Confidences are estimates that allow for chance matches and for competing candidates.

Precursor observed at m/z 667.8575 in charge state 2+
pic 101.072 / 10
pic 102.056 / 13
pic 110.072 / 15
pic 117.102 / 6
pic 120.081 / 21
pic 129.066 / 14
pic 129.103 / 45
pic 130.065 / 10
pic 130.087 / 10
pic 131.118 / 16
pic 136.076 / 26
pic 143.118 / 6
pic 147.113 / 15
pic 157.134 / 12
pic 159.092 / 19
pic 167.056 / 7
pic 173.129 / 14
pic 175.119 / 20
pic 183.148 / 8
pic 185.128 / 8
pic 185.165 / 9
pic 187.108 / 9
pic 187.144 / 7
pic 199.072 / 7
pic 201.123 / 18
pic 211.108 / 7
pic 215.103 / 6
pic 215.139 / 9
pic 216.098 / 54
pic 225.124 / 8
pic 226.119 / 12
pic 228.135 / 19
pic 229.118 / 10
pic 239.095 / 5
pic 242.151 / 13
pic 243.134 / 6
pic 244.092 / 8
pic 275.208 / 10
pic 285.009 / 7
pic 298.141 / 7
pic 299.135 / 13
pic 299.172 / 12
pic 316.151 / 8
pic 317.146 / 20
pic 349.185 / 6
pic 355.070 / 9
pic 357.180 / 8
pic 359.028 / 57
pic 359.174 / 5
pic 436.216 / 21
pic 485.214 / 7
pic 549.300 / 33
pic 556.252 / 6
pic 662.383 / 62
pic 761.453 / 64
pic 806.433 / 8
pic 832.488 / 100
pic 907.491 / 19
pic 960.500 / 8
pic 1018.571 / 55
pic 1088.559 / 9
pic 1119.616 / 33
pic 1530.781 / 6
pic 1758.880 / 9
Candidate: TNTWAVILSSSR [99%]
Mods: none
Formula: C58H95N17O19
Calculated mass: 1333.6990 Da
Error: +1.1 ppm
Bonds covered: 9 of 11
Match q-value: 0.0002
Taxon: Trypanosoma brucei
Precursor neutral mass: 1333.700 Da
Explained peaks: imm. W 159.092; internal-LS-CO 173.129; y1 175.119; b2-NH3 199.072; internal-LS 201.123; b2 216.098; b3-H2O 299.135; b3 317.146; y3 349.185; internal-TWA 359.174; y4 436.216; b4-H2O 485.214; y5 549.300; b5-H2O 556.252; y6 662.383; y7 761.453; y8 832.488; y9 1018.571; y10 1119.616

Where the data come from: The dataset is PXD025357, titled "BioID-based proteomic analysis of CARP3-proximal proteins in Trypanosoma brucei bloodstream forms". The sample derives from Trypanosoma brucei. Conditions of this sample: material: cells; time: bloodstream form. Protein digestion was performed with trypsin. Data acquired on Q Exactive. Where isotope peaks gave a fragment's charge, it was converted to its singly charged m/z.